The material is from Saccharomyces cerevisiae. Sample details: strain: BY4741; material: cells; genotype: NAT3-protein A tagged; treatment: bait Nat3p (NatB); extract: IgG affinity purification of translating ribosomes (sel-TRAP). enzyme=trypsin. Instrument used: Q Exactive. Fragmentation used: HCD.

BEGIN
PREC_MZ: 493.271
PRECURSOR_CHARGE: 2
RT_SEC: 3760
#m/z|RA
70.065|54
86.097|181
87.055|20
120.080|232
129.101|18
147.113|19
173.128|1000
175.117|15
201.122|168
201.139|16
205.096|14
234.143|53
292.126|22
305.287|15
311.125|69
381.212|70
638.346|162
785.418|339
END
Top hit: SIFGSLFSK
Confidence in the match: firm
Modified residues: none | Calculated monoisotopic mass: 984.5280 Da | Backbone bonds with an ion: 5 of 8 | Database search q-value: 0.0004 | From protein: GLC7-interacting protein 3 (GIP3, Q03016) | Location: 198-206 | Organism: Saccharomyces cerevisiae | Measured neutral mass: 984.527 Da | Stretches of unproven order: S1-I2, G4-L6
Peak assignments:
y1+	147.113
y2+	234.143
y3+	381.212
y6+	638.346
y7+	785.418
b2+	201.122
y1-H2O+	129.101
a2+	173.128
int. FG	205.096
int. FGS	292.126
imm L/I	86.097
imm F	120.080